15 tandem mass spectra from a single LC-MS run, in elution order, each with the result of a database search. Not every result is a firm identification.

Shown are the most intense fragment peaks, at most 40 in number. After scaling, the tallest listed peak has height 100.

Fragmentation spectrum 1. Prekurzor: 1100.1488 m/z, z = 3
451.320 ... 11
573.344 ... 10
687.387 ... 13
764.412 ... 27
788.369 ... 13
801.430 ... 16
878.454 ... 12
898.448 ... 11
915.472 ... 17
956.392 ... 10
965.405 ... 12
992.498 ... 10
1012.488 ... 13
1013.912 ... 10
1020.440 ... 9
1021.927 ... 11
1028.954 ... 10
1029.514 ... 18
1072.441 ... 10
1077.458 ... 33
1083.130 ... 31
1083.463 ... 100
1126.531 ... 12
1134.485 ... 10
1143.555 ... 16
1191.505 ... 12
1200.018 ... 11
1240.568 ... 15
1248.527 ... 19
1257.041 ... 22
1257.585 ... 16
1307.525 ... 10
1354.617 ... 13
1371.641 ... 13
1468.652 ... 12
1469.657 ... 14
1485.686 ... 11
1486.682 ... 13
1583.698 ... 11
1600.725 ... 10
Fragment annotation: 1257.59 (b8) | 1240.57 (b8-NH3) | 1469.66 (y9) | 1486.68 (b10 iso1) | 1371.64 (b9) | 1354.62 (b9-NH3) | 1468.65 (b10-NH3) | 1583.70 (y10) | 1485.69 (b10) | 451.32 (y1) | 1020.44 (y14^2+)
Peptide: (+304.21)-NTNHNNEENNNNNNTNNT(+79.97)LS(+79.97)NK(+304.21) isolated at M+2
Posterior probability: 30%
Could also be: (+304.21)-NTNHNNEENNNNNNT(+79.97)NNTLS(+79.97)NK(+304.21) isolated at M+2 (prob. 30%); (+304.21)-NTNHNNEENNNNNNT(+79.97)NNT(+79.97)LSNK(+304.21) isolated at M+2 (prob. 15%)
Same sequence; the site is what is uncertain.

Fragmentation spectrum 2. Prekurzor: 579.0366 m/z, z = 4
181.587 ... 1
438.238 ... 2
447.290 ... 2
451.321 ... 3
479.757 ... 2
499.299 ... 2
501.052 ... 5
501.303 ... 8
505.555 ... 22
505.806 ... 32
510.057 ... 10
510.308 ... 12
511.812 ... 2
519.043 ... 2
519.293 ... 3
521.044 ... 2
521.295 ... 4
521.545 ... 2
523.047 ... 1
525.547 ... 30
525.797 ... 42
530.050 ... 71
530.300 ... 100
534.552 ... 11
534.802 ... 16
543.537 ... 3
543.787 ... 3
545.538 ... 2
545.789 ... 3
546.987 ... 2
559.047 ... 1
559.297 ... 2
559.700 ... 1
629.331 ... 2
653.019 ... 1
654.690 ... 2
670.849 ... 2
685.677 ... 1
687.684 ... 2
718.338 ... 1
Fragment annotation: 451.32 (y1) | 670.85 (b6-H3PO4^2+) | 447.29 (b3-H3PO4^2+) | 479.76 (y5-H3PO4^2+) | 511.81 (b4-H3PO4^2+) | 438.24 (y4^2+) | 629.33 (b5^2+)
Peptide: (+304.21)-K(+304.21)SS(+79.97)EHT(+79.97)RTS(+79.97)K(+304.21)
Posterior probability: 35%
Could also be: (+304.21)-K(+304.21)S(+79.97)SEHT(+79.97)RTS(+79.97)K(+304.21) (prob. 25%); (+304.21)-K(+304.21)SS(+79.97)EHT(+79.97)RT(+79.97)SK(+304.21) (prob. 10%); (+304.21)-K(+304.21)S(+79.97)SEHT(+79.97)RT(+79.97)SK(+304.21) (prob. 5%)
Same sequence; the site is what is uncertain.

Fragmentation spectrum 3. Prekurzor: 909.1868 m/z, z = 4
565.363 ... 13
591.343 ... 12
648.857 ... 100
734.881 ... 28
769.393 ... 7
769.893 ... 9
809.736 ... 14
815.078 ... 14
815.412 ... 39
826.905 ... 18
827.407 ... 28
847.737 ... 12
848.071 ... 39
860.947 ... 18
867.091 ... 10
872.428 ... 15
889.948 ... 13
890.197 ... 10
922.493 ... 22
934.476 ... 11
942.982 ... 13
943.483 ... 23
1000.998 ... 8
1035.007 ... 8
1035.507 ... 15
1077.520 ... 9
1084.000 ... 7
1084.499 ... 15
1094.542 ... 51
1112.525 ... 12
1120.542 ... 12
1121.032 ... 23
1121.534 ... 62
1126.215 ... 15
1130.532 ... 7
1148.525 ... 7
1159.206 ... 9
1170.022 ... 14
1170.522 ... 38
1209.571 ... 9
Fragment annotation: 648.86 (b6^2+) | 1094.54 (y7) | 734.88 (b8^2+) | 827.41 (b10-H3PO4^2+ iso1) | 922.49 (y5) | 826.91 (b10-H3PO4^2+) | 565.36 (y2) | 591.34 (b5^2+) | 1120.54 (y15-H3PO4^2+) | 1077.52 (y7-NH3) | 769.89 (b9-H3PO4^2+ iso1) | 769.39 (b9-H3PO4^2+)
Peptide: (+304.21)-SNENK(+304.21)N(+0.98)GDS(+79.97)DENK(+304.21)NGDNNENK(+304.21)
Posterior probability: 45%
Could also be: (+304.21)-SNENK(+304.21)NGDS(+79.97)DENK(+304.21)N(+0.98)GDNNENK(+304.21) (prob. 25%)

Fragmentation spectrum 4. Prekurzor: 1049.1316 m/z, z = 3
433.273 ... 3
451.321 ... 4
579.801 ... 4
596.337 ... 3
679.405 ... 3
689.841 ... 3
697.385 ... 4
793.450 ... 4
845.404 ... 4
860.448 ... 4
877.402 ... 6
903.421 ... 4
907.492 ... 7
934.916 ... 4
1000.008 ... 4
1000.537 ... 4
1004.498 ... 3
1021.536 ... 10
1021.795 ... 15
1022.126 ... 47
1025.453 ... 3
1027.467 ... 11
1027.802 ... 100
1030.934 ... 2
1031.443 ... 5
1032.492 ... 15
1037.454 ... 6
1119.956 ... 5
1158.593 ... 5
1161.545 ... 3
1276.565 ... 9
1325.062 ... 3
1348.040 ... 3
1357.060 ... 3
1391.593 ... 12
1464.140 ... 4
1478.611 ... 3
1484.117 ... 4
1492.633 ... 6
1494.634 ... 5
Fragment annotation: 1027.80 (prec-CH4SO^3+ iso1) | 1032.49 (b6) | 1391.59 (b9) | 1027.47 (prec-CH4SO^3+) | 1021.54 (y6) | 1276.57 (b8) | 907.49 (y5) | 877.40 (y12^2+) | 1158.59 (y7) | 934.92 (y13^2+) | 793.45 (y4) | 451.32 (y1) | 845.40 (y12-CH4SO^2+) | 579.80 (y7^2+) | 860.45 (b4) | 697.39 (b3) | 1348.04 (y20-NH3^2+) | 433.27 (b1) | 596.34 (b2) | 1161.55 (b7) | 1004.50 (a6) | 679.41 (y3) | 689.84 (y9^2+)
Peptide: (+304.21)-QYTYGDEDDM(+15.99)NNGYHNNNNNK(+304.21) isolated at M+1
Posterior probability: 95%

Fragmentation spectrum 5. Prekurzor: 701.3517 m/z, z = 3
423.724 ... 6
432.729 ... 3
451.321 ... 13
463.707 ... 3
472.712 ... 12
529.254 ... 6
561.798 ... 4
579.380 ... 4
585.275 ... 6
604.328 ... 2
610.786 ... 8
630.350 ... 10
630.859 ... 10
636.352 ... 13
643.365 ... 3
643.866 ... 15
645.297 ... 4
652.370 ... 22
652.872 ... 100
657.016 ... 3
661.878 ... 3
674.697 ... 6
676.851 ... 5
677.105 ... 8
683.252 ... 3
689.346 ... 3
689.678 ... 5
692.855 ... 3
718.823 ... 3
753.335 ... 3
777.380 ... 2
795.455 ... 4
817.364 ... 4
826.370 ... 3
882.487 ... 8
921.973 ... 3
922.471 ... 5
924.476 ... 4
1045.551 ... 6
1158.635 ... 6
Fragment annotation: 451.32 (y1) | 472.71 (b5^2+) | 882.49 (y5) | 610.79 (b7^2+) | 1158.64 (y7) | 529.25 (b6^2+) | 423.72 (b5-H3PO4^2+) | 1045.55 (y6) | 645.30 (b8-H2O^2+) | 579.38 (y2) | 795.46 (y4) | 561.80 (b7-H3PO4^2+) | 817.36 (b11-H2O^2+) | 753.34 (b10-H2O^2+) | 718.82 (b9^2+) | 826.37 (b11^2+) | 463.71 (b5-H2O^2+) | 777.38 (b11-H3PO4^2+)
Peptide: (+304.21)-RSNS(+79.97)DIYSESQK(+304.21)
Posterior probability: 50%
Could also be: (+304.21)-RS(+79.97)NSDIYSESQK(+304.21) (prob. 50%)
Same sequence; the site is what is uncertain.

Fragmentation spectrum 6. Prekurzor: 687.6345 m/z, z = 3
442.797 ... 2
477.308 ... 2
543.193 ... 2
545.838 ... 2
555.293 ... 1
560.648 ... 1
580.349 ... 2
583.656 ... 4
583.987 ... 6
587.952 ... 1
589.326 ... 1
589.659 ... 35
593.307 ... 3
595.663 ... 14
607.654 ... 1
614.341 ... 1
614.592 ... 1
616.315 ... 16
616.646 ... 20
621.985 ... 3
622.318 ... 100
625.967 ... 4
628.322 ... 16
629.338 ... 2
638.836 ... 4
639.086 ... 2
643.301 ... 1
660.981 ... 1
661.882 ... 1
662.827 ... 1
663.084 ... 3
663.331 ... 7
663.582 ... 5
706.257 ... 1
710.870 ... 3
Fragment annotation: 710.87 (b6-H3PO4^2+) | 545.84 (b4-H3PO4^2+) | 477.31 (b3-H3PO4^2+) | 543.19 (y4) | 629.34 (b5-H3PO4^2+) | 442.80 (b2^2+) | 706.26 (y5)
Peptide: (+304.21)-K(+304.21)FS(+79.97)HS(+79.97)YS(+79.97)RNS
Posterior probability: 40%
Could also be: (+304.21)-K(+304.21)FS(+79.97)HS(+79.97)YSRNS(+79.97) (prob. 40%); (+304.21)-K(+304.21)FS(+79.97)HS(+79.97)Y(+79.97)SRNS (prob. 5%)
Same sequence; the site is what is uncertain.

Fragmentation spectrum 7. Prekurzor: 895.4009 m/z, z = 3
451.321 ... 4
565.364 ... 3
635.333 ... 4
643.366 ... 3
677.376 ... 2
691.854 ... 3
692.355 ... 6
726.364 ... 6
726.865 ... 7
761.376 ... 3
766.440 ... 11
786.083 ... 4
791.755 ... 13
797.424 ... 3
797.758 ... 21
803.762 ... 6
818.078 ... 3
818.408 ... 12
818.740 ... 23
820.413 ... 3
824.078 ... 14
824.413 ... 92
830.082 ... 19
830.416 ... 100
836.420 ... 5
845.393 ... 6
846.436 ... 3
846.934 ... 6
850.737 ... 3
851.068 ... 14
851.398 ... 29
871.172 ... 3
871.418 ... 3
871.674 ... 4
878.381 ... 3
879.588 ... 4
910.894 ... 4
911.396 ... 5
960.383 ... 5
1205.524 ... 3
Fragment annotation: 766.44 (y4) | 726.87 (b7-H3PO4^2+ iso1) | 726.36 (b7-H3PO4^2+) | 911.40 (b10-H3PO4^2+ iso1) | 451.32 (y1) | 910.89 (b10-H3PO4^2+) | 691.85 (b6^2+) | 565.36 (y2)
Peptide: (+304.21)-SK(+304.21)SNY(+79.97)NS(+79.97)SS(+79.97)DSNNK(+304.21)
Posterior probability: 15%
Could also be: (+304.21)-SK(+304.21)S(+79.97)NYNS(+79.97)SS(+79.97)DSNNK(+304.21) (prob. 15%); (+304.21)-SK(+304.21)SNY(+79.97)NS(+79.97)S(+79.97)SDSNNK(+304.21) (prob. 15%); (+304.21)-SK(+304.21)S(+79.97)NYNS(+79.97)S(+79.97)SDSNNK(+304.21) (prob. 15%)
Same sequence; the site is what is uncertain.

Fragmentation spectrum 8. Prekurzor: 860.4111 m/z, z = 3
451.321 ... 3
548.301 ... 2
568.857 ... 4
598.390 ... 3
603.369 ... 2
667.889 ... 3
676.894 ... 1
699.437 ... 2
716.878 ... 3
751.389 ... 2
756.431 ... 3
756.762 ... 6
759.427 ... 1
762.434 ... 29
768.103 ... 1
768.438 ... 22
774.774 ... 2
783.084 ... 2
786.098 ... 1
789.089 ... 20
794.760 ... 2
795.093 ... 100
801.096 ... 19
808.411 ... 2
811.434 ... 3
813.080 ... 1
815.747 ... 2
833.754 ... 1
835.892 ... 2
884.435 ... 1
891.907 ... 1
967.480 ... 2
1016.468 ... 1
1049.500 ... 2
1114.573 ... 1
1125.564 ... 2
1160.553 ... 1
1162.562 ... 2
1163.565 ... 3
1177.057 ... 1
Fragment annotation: 568.86 (b4^2+) | 667.89 (b6-H3PO4^2+) | 451.32 (y1) | 716.88 (b6^2+) | 598.39 (y2) | 699.44 (y3) | 603.37 (b5-H3PO4^2+) | 751.39 (b7-H3PO4^2+) | 1049.50 (y6-H3PO4) | 967.48 (y10-H3PO4^2+) | 808.41 (b8-H3PO4^2+) | 548.30 (b2) | 891.91 (b9-H3PO4^2+) | 1016.47 (y10^2+)
Peptide: (+304.21)-NEK(+304.21)RS(+79.97)ES(+79.97)NS(+79.97)TFK(+304.21)
Posterior probability: 90%

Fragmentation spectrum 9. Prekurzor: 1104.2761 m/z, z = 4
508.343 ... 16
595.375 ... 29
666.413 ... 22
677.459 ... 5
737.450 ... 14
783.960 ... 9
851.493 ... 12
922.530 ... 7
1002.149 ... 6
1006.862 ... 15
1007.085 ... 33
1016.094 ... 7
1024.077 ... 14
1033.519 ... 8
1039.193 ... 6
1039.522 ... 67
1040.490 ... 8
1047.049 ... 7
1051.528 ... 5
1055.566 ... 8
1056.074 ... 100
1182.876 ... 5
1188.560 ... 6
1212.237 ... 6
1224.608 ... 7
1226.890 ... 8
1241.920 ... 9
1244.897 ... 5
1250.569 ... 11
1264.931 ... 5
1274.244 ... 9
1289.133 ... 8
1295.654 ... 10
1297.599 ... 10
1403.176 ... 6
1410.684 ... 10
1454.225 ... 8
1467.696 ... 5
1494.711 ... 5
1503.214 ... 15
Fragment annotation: 595.38 (y3) | 666.41 (y4) | 508.34 (y2) | 1503.21 (b17^2+) | 737.45 (y5) | 851.49 (y6) | 1295.65 (y11) | 783.96 (b5^2+) | 1040.49 (b18^3+) | 1289.13 (b13^2+) | 1454.23 (b17-H3PO4^2+) | 922.53 (y7) | 1224.61 (b12^2+) | 1403.18 (b15^2+) | 1467.70 (b16^2+) | 677.46 (b4-H3PO4^2+) | 1051.53 (b9-H2O^2+)
Peptide: (+304.21)-K(+304.21)K(+304.21)T(+79.97)TDET(+79.97)ENN(+0.98)NVENNEANGDSNANAASGK(+304.21)
Posterior probability: 25%
Could also be: (+304.21)-K(+304.21)K(+304.21)T(+79.97)TDET(+79.97)EN(+0.98)NNVENNEANGDSNANAASGK(+304.21) (prob. 25%); (+304.21)-K(+304.21)K(+304.21)T(+79.97)TDET(+79.97)ENNN(+0.98)VENNEANGDSNANAASGK(+304.21) (prob. 20%); (+304.21)-K(+304.21)K(+304.21)T(+79.97)TDET(+79.97)ENNNVENNEAN(+0.98)GDSNANAASGK(+304.21) (prob. 10%)

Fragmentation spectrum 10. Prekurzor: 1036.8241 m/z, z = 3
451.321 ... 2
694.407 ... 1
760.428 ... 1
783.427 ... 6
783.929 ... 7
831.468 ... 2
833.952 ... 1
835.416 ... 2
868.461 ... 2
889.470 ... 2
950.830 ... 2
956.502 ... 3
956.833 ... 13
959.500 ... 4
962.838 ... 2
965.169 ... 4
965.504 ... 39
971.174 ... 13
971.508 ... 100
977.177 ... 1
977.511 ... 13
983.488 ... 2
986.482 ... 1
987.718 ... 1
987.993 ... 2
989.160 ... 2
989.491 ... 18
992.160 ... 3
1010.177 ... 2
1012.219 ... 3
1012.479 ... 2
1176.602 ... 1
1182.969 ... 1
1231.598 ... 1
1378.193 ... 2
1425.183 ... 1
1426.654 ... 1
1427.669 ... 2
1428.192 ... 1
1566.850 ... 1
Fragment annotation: 783.93 (b8^2+ iso1) | 783.43 (b8^2+) | 868.46 (b10-H3PO4^2+) | 451.32 (y1) | 831.47 (y4) | 889.47 (b5) | 694.41 (y3) | 833.95 (b9^2+) | 760.43 (b4) | 1176.60 (y7-H3PO4)
Peptide: (+304.21)-NNNIEEK(+304.21)DTS(+79.97)S(+79.97)FEHNEK(+304.21) isolated at M+1
Posterior probability: 80%
Could also be: (+304.21)-NNNIEEK(+304.21)DT(+79.97)SS(+79.97)FEHNEK(+304.21) isolated at M+1 (prob. 5%)
Same sequence; the site is what is uncertain.

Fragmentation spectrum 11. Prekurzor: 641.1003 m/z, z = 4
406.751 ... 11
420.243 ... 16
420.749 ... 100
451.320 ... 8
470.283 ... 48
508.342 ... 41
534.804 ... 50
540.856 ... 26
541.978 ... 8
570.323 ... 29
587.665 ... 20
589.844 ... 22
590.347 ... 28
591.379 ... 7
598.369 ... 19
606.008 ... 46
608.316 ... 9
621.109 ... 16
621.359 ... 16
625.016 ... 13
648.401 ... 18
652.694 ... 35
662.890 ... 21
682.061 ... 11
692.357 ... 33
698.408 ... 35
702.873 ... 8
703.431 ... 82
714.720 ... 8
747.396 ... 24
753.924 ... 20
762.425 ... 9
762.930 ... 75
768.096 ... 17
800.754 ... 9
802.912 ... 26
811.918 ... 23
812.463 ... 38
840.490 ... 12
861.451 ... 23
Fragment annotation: 420.75 (b5^2+) | 703.43 (b4) | 762.93 (y9-H3PO4^2+) | 534.80 (b7^2+) | 470.28 (b6^2+) | 606.01 (b11^3+) | 508.34 (y2) | 812.46 (y10-H3PO4^2+) | 698.41 (y8-H3PO4^2+) | 692.36 (b10^2+) | 570.32 (b8^2+) | 590.35 (b3) | 540.86 (y5-H3PO4^2+) | 802.91 (y9-H2O^2+) | 747.40 (y8^2+) | 811.92 (y9^2+) | 861.45 (y10^2+) | 589.84 (y5^2+) | 662.89 (y7-H3PO4^2+) | 598.37 (y6-H3PO4^2+) | 648.40 (y4-H3PO4) | 420.24 (b1) | 625.02 (b12^3+) | 840.49 (b5) | 702.87 (y7-H2O^2+) | 714.72 (y14^3+) | 451.32 (y1) | 591.38 (y3-H3PO4)
Peptide: (+304.21)-N(+0.98)GILHVEAEDK(+304.21)GT(+79.97)GK(+304.21)
Posterior probability: 90%

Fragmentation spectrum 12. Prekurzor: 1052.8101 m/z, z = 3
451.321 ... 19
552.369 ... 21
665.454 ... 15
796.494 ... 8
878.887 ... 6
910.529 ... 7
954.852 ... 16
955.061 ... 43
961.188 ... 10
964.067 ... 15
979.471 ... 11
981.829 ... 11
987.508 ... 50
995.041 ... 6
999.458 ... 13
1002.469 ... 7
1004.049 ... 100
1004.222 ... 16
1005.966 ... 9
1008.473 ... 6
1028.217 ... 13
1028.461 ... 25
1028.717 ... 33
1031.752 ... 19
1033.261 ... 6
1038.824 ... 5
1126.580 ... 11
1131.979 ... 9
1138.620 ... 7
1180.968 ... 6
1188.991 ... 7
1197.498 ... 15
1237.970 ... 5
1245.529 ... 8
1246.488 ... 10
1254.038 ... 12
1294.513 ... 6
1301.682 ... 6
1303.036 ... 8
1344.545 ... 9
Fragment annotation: 552.37 (y2) | 451.32 (y1) | 665.45 (y3) | 1126.58 (b7) | 1344.55 (b20-NH3^2+) | 796.49 (y4) | 1138.62 (y7) | 910.53 (y5) | 1301.68 (y8) | 878.89 (b13-H3PO4^2+)
Peptide: (+304.21)-DHINNDLSEDS(+79.97)DDYNNNMLTK(+304.21) isolated at M+1
Posterior probability: 50%
Could also be: (+304.21)-DHINNDLS(+79.97)EDSDDYNNNMLTK(+304.21) isolated at M+1 (prob. 40%)
Same sequence; the site is what is uncertain.

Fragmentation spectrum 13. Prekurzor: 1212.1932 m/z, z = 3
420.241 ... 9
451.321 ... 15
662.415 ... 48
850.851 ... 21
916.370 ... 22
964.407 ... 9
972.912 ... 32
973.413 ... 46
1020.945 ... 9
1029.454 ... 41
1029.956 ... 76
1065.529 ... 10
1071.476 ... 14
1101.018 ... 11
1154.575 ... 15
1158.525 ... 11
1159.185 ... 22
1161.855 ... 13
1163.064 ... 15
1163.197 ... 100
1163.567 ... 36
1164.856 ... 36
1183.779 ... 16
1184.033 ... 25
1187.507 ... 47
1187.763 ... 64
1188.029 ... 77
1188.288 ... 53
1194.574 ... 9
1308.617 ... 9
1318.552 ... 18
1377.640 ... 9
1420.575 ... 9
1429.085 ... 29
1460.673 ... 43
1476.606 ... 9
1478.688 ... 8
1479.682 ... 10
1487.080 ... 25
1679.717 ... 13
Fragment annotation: 1029.96 (b14^2+ iso1) | 662.42 (y3) | 973.41 (b13^2+ iso1) | 1029.45 (b14^2+) | 972.91 (b13^2+) | 916.37 (b12^2+) | 850.85 (b11^2+) | 1318.55 (b8) | 451.32 (y1) | 1071.48 (b6-NH3) | 1065.53 (y6) | 1479.68 (y10-H3PO4 iso1) | 1377.64 (y9-H3PO4) | 1020.95 (b14-NH3^2+) | 1308.62 (y8) | 964.41 (b13-NH3^2+) | 1194.57 (y7) | 420.24 (b1) | 1478.69 (y10-H3PO4)
Peptide: (+304.21)-DNNNYYDDHMNMILTS(+79.97)NEC(+57.02)NEPNK(+304.21) isolated at M+1
Posterior probability: 90%
Could also be: (+304.21)-DNNNYYDDHMNMILT(+79.97)SNEC(+57.02)NEPNK(+304.21) isolated at M+1 (prob. 5%)
Same sequence; the site is what is uncertain.

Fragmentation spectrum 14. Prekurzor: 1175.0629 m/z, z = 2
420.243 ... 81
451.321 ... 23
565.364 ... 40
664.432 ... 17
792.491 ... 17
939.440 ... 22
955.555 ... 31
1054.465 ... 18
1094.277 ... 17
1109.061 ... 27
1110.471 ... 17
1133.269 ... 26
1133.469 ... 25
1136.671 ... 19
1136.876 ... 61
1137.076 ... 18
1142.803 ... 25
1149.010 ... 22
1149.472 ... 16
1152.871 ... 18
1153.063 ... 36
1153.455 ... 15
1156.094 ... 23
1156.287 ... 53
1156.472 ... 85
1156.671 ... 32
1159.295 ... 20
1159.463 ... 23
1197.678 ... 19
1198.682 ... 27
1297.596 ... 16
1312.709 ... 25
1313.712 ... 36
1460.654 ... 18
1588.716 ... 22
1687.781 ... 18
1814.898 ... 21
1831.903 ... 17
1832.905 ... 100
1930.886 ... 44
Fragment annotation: 420.24 (b1) | 565.36 (y2) | 1313.71 (y8 iso1) | 955.56 (y5) | 1198.68 (y7 iso1) | 1312.71 (y8) | 451.32 (y1) | 939.44 (b6-H3PO4) | 1197.68 (y7) | 1054.47 (b7-H3PO4) | 792.49 (y4) | 664.43 (y3) | 1831.90 (y13-H3PO4)
Peptide: (+304.21)-N(+0.98)AT(+79.97)YSDDEIYQVNK(+304.21)
Posterior probability: 90%

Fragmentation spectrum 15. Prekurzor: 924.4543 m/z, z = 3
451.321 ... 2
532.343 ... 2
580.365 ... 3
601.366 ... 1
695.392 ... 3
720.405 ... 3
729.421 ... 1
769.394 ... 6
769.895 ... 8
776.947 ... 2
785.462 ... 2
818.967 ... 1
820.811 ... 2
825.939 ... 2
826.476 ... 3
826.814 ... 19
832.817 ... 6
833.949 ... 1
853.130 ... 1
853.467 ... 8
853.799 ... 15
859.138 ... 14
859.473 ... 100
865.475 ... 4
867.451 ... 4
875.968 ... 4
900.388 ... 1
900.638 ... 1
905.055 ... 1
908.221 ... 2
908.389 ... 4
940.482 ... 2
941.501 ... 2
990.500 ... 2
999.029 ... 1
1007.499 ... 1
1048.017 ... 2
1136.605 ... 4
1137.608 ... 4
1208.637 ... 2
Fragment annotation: 769.90 (y7^2+ iso1) | 769.39 (y7^2+) | 867.45 (y9-H3PO4^2+) | 1137.61 (b7-H3PO4 iso1) | 1136.61 (b7-H3PO4) | 720.41 (y7-H3PO4^2+) | 580.37 (y2) | 695.39 (y3) | 451.32 (y1) | 532.34 (b2) | 940.48 (b5) | 776.95 (y8-H3PO4^2+) | 825.94 (y8^2+) | 833.95 (b8^2+) | 1007.50 (y6-H3PO4) | 601.37 (b3-H3PO4) | 729.42 (b4-H3PO4)
Peptide: (+304.21)-NIS(+79.97)QIT(+79.97)IK(+304.21)T(+79.97)NDDEK(+304.21)
Posterior probability: 98%

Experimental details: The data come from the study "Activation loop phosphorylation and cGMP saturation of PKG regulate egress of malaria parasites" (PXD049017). In terms of species, the sample is from Plasmodium falciparum 3D7. The sample: strain: 3D7; material: schizonts; treatment: compound 2 for 2 h then washout for 15 min; extract: phosphopeptides (SMOAC TiO2 and Fe-NTA), high pH reversed-phase fraction; tmt mix: PKG-GFP control, pkg T695A and pkg T695E lines (rapamycin treated), 3 biological x 2 technical replicates; fraction: 4. Digestion protease: trypsin. Mass spectrometer: Orbitrap Eclipse. Fragmentation method: CID.